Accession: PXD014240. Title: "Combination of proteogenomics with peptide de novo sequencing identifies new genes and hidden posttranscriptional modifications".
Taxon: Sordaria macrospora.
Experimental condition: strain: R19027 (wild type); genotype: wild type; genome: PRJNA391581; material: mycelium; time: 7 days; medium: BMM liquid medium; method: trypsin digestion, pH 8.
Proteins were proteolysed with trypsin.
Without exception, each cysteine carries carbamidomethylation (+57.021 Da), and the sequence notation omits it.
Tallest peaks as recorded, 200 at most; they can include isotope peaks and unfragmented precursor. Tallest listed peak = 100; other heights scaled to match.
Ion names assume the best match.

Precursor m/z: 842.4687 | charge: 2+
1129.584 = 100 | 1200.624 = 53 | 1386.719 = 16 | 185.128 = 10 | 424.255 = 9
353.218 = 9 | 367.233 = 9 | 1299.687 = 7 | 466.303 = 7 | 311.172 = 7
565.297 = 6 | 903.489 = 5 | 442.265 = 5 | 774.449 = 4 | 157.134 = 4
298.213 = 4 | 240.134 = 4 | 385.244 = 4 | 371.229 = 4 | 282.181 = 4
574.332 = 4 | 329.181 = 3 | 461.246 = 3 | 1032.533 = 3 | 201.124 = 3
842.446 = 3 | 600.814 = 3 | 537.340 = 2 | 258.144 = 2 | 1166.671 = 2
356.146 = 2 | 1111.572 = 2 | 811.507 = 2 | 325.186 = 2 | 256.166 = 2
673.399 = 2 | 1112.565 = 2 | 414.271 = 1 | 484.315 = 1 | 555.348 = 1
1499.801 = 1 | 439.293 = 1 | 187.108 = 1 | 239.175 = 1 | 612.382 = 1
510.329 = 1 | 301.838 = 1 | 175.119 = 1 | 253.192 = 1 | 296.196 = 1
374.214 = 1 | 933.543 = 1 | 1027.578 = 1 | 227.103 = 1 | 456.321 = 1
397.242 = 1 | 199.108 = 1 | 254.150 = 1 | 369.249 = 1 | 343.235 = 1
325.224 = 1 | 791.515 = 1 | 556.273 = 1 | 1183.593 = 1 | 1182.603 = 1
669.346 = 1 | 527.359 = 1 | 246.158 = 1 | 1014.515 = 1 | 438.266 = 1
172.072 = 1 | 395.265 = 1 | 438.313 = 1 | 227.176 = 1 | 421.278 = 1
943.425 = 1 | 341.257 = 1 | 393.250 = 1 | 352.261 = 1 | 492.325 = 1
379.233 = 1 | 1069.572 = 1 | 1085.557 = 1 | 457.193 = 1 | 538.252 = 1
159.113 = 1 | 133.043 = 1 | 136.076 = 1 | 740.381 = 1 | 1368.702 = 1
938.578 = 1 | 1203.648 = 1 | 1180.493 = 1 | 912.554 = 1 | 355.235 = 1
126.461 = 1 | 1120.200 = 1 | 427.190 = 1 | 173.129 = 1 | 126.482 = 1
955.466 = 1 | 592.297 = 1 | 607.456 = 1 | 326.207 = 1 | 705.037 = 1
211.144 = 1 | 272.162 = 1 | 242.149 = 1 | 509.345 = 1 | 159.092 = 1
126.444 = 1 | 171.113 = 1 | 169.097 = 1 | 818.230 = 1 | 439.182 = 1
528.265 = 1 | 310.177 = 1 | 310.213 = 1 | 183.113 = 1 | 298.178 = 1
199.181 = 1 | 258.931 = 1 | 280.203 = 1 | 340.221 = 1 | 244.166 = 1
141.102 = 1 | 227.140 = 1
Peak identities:
1129.584	y10
1200.624	y11
1386.719	y13
185.128	b2
367.233	b4-H2O
1299.687	y12
466.303	b5-H2O
311.172	int LSQ-H2O
565.297	y10++
903.489	y8
774.449	y7
157.134	a2
298.213	b3
240.134	int SVA-H2O
385.244	b4
371.229	int ISVA
574.332	y5
329.181	int LSQ
461.246	y4
1032.533	y9
201.124	int IS
600.814	y11++
537.340	b6-H2O
258.144	int SVA
356.146	int PEE
1111.572	y10-H2O
673.399	y6
484.315	b5
555.348	b6
1499.801	y14
187.108	int SV
175.119	y1
374.214	y3
227.103	int PE
456.321	a5
199.108	int PE-CO
1183.593	y11-NH3
1182.603	y11-H2O
669.346	int PEETVL
246.158	y2
1014.515	y9-H2O
227.176	int LI
457.193	int PEET
159.113	int SV-CO
1368.702	y13-H2O
173.129	int IS-CO
592.297	y11-NH3++
171.113	int VA
169.097	int AP
183.113	int IS-H2O
199.181	int LI-CO
280.203	b3-H2O
141.102	int AP-CO
Sequence: ALISVAPEETVLSQAR (almost certain)
Formula: C73H126N20O25 | Source protein: Amidase domain-containing protein (SMACR_07005, A0A8S8ZT19) | Protein's organism: Sordaria macrospora